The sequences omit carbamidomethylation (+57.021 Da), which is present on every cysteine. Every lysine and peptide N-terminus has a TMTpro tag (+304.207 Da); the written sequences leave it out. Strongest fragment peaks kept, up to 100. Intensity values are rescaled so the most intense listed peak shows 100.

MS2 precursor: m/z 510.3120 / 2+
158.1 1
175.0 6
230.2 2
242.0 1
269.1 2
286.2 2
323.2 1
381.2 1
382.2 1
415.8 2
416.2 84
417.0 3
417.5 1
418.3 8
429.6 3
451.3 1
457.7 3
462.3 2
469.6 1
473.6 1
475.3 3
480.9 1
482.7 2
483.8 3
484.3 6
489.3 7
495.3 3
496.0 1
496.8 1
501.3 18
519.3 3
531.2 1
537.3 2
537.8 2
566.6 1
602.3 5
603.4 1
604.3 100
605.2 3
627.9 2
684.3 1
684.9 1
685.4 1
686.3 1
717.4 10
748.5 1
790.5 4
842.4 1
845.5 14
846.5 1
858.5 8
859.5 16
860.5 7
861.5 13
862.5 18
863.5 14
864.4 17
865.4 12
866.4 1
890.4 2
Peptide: LGELAGR
Match confidence: 75%
Also possible: LADAIGR (prob. 15%)
Fragment annotation (first sequence):
m/z 604.3: b(3)
m/z 416.2: y(4)
m/z 501.3: precursor-H2O++
m/z 845.5: b(6)
m/z 717.4: b(4)
m/z 418.3: b(1)
m/z 175.0: y(1)
m/z 602.3: y(6)
m/z 605.2: b(3) 13C
m/z 475.3: b(2)
m/z 286.2: y(3)-NH3
m/z 603.4: y(6) 13C
m/z 846.5: b(6) 13C

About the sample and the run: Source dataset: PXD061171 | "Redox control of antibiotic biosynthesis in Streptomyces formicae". Species sampled: Streptomyces formicae. Conditions of this sample: material: whole-cell biomass; medium: SFM agar; time: 5 days growth. Digested with trypsin. The measurements used Orbitrap Eclipse as the mass spectrometer and CID for fragmentation. Fragments were measured at unit resolution, so match them within 0.5 m/z.